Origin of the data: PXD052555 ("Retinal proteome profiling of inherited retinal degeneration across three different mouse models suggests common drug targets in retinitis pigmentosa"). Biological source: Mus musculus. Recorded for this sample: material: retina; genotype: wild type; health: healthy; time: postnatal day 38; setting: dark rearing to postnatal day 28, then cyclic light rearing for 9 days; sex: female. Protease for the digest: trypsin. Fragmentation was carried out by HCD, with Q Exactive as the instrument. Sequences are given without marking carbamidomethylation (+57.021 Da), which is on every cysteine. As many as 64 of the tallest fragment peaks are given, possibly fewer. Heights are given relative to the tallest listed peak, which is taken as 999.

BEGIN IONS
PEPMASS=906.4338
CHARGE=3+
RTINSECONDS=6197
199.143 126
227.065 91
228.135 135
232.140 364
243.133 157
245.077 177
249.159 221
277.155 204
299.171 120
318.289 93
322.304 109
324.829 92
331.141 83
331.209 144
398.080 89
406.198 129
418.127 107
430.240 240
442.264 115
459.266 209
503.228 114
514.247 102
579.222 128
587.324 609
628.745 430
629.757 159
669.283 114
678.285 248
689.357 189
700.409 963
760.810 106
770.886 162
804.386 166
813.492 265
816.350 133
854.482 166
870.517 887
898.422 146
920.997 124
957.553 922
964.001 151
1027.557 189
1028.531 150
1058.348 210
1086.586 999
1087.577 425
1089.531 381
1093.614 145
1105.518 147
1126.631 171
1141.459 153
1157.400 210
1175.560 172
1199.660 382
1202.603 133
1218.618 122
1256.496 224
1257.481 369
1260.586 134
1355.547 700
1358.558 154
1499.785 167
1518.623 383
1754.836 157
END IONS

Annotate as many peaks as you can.
199.14: b2, 232.14: y2, 243.13: internal IE, 249.16: internal YI-CO, 277.16: internal YI, 331.21: y3, 406.20: internal YIE, 459.27: y4, 587.32: y5, 628.75: b11(2+), 669.28: b12-H2O(2+), 678.29: b12(2+), 700.41: y6, 813.49: y7, 816.35: b14(2+), 870.52: y8, 957.55: y9, 1086.59: y10, 1141.46: b10, 1199.66: y11, 1256.50: b11, 1355.55: b12, 1518.62: b13

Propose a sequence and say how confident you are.
VVNDDCTHEADVYIESGIIQQVGR, probability 0.99
Probable second peptide in the scan: VQAM(ox)YIWVDGTGEGLR [z=2] - 228.14: b2, 299.17: b3, 689.36: y7, 804.39: y8, 1089.53: y10